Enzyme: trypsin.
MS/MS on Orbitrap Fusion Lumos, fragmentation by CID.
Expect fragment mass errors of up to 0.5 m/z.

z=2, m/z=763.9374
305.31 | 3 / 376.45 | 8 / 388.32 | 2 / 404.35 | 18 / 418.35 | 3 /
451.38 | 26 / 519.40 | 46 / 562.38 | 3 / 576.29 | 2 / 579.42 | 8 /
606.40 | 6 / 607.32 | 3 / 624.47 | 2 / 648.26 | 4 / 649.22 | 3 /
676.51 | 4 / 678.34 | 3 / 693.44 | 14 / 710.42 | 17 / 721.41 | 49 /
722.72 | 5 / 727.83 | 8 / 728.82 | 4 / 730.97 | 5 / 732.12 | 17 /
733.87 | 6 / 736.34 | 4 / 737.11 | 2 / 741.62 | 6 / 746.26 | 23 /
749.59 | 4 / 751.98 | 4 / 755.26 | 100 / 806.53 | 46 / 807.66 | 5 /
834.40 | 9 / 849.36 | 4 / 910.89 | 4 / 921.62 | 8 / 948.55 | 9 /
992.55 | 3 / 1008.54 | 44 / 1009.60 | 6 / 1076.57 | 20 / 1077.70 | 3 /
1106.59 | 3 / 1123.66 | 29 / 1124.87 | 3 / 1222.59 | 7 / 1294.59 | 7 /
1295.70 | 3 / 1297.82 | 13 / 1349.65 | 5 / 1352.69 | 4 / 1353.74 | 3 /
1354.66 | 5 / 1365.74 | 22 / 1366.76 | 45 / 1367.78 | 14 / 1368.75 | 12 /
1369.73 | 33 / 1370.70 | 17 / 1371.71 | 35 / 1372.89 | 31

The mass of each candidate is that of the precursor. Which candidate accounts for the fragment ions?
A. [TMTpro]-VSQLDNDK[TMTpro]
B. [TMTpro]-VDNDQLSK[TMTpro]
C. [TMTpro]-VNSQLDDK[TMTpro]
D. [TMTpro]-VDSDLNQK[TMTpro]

Choice D, [TMTpro]-VDSDLNQK[TMTpro]. The number of matched b and y ions is 6 for A, 7 for B, 7 for C and 15 for D.

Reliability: confident
Peak assignments: y1 451.38, y2 579.42, y3 693.44, y4 806.53, y5 921.62, y6 1008.54, y7 1123.66, b1 404.35, b2 519.40, b3 606.40, b4 721.41, b5 834.40, b6 948.55, b7 1076.57, y3-NH3 676.51, y7-NH3 1106.59, a1 376.45, parent-H2O(2+) 755.26, b3+i 607.32, y4+i 807.66, y6+i 1009.60, b7+i 1077.70